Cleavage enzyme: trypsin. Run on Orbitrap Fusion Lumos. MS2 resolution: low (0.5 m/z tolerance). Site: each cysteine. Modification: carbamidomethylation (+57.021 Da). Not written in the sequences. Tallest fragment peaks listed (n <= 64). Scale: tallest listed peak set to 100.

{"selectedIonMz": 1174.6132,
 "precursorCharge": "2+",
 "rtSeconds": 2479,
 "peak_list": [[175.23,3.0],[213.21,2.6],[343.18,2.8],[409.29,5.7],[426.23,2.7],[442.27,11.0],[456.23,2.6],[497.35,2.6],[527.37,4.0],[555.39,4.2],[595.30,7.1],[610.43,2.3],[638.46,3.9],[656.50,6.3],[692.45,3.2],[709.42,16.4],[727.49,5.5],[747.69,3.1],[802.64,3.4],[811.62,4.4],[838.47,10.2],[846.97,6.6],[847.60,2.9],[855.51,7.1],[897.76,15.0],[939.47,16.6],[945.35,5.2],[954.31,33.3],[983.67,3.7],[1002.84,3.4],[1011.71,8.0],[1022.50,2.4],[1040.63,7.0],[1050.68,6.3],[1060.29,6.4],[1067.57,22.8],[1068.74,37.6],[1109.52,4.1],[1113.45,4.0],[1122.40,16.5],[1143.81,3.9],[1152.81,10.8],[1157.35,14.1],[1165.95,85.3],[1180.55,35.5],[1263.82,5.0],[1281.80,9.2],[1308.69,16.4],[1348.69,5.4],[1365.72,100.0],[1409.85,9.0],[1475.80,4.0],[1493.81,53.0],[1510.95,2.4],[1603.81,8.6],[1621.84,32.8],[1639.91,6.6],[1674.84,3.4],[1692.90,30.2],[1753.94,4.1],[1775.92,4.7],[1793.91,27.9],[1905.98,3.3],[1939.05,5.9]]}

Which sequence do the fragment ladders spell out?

The precursor, m/z 1174.6132 with charge state 2+, has neutral mass 2347.212 Da.

y fragments, read from the C-terminus, starting with one water and one proton (19.018):
y1 175.23: +156.21 = R
y3 409.29: +234.06 = a gap consistent with A + Y, or F + S, or H + P, or M(+15.99) + S
y 595.30: +186.01 = a gap consistent with W, or A + D, or E + G, or S + V
y 939.47: +344.17 = a stretch of undetermined residues
y 1067.57: +128.10 = K/Q
y 1180.55: +112.98 = L/I
y 1308.69: +128.14 = K/Q
y 1365.72: +57.03 = G
y 1493.81: +128.09 = K/Q
y 1621.84: +128.03 = K/Q
y 1692.90: +71.06 = A
y 1793.91: +101.01 = T
Remainder from the last y ion to MH+: 554.31 = a stretch of undetermined residues

The b ladder begins at 1.007 (a proton) and is read from the N-terminus:
b2 213.21: +212.20 = a gap consistent with D + P, or L/I + V
b4 442.27: +229.06 = a gap consistent with D + N, or K/Q + T
b5 555.39: +113.12 = L/I
b6 656.50: +101.11 = T
b7 727.49: +70.99 = A
b8 855.51: +128.02 = K/Q
b9 983.67: +128.16 = K/Q
b10 1040.63: +56.96 = G
b12 1281.80: +241.17 = a gap consistent with K/Q + L/I
b13 1409.85: +128.05 = K/Q
b14 1510.95: +101.10 = T
b15 1639.91: +128.96 = E
b16 1753.94: +114.03 = N

Reading, N- to C-terminus: {212.20}{229.06}LTA(K/Q)(K/Q)G(K/Q)L(K/Q)TEN{186.01}{234.06}R (unresolved stretches are given as masses). Read L as L or I.

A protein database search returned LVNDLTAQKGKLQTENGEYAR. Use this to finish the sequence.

LV accounts for the 212.20 gap (calc. 212.152).
ND accounts for the 229.06 gap (calc. 229.070).
GE accounts for the 186.01 gap (calc. 186.064).
YA accounts for the 234.06 gap (calc. 234.100).
Its calculated mass is 2347.213 Da, and the precursor gives 2347.212.

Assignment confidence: near certain
Explained peaks:
175.23,y1
213.21,b2
409.29,y3
442.27,b4
527.37,a5
555.39,b5
595.30,y5
638.46,b6-H2O
656.50,b6
692.45,y6-NH3
709.42,b7-H2O or y6
727.49,b7
802.64,y14-H2O 2+
838.47,b8-NH3 or y7
846.97,y15 2+
855.51,b8
897.76,y16 2+
939.47,y8
954.31,y17 2+
983.67,b9
1011.71,y18 2+
1022.50,b10-H2O
1040.63,b10
1067.57,y9
1068.74,y19 2+
1165.95,p-H2O 2+
1180.55,y10
1263.82,b12-H2O
1281.80,b12
1308.69,y11
1348.69,y12-NH3
1365.72,y12
1409.85,b13
1475.80,y13-H2O
1493.81,y13
1510.95,b14
1603.81,y14-H2O
1621.84,y14
1639.91,b15
1674.84,y15-H2O
1692.90,y15
1753.94,b16
1775.92,y16-H2O
1793.91,y16